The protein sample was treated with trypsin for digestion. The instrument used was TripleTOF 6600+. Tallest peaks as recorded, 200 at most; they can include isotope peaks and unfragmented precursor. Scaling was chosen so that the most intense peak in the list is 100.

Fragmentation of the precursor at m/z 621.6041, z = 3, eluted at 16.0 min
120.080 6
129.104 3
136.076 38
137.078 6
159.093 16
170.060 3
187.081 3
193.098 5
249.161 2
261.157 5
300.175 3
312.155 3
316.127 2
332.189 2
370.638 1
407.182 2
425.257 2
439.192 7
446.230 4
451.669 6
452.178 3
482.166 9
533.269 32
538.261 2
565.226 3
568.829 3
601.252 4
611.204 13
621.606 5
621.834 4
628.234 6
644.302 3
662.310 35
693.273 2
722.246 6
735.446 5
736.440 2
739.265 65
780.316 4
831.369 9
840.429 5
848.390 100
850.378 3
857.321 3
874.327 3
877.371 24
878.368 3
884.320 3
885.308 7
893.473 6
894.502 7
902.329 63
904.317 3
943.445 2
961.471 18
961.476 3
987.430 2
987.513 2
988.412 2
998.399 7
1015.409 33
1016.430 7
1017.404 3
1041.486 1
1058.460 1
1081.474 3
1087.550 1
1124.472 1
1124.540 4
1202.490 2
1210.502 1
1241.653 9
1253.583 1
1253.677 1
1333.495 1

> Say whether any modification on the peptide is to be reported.
No reportable modification.

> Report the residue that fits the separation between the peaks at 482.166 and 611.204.
Subtraction gives 129.038, which matches the residue mass of glutamate (E) (129.043).

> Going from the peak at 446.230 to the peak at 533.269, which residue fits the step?
The gap equals 87.039 and corresponds to serine (S), which has a residue mass of 87.032.

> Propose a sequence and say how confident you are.
- HNDDEQYIWESNAGGK [very strong, 99%]

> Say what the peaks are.
136.08: immonium Y, 137.08: immonium Y M+1, 159.09: immonium W, 261.16: y3, 316.13: internal-WE, 332.19: y4, 446.23: y5, 451.67: b7^2, 482.17: b4, 533.27: y6, 601.25: b9^2, 611.20: b5, 621.61: prec^3, 644.30: y7-18, 662.31: y7, 722.25: b6-17, 739.27: b6, 831.37: y8-17, 848.39: y8, 884.32: b7-18, 885.31: b7-17, 902.33: b7, 961.48: y9, 998.40: b8-17, 1015.41: b8, 1124.54: y10

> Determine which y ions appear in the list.
y3, y4, y5, y6, y7, y8, y9 and y10.

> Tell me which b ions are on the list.
b4, b5, b6, b7, b8 and b9.

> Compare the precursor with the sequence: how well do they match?
The calculated value is m/z 621.6028, and the resulting error is +2.0 ppm.

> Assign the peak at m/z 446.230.
Ion: y5. m/z: 446.230. Corresponds to the last 5 residues (NAGGK), charge 1+.